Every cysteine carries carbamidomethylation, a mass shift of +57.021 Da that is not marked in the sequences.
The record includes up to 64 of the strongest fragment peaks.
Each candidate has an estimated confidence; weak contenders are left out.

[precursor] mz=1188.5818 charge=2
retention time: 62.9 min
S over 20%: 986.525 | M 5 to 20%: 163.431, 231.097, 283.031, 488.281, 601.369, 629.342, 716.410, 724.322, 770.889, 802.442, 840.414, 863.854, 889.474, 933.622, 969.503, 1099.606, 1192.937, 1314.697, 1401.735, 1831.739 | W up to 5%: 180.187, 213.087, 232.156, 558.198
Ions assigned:
488.28 → y4
601.37 → y5
802.44 → y7
889.47 → y8
986.53 → y9
1099.61 → y10
1314.70 → y12
1401.74 → y13
969.50 → y9-NH3
213.09 → internal-TE-H2O
231.10 → internal-TE
Peptide call: VITETDNSDSSQLPSSNLNQVK (90%)
PTMs: none; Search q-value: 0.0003; Protein match: Protein kinase C (PRKCA, A0A671UE76); Observed mass: 2375.149 Da

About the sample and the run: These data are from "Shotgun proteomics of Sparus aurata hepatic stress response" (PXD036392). Taxonomy: Sparus aurata. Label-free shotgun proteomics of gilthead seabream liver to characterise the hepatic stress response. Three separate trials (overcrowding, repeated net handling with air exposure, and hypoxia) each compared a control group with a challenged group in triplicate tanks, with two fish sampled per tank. Proteins were digested with trypsin. The instrument was Q Exactive.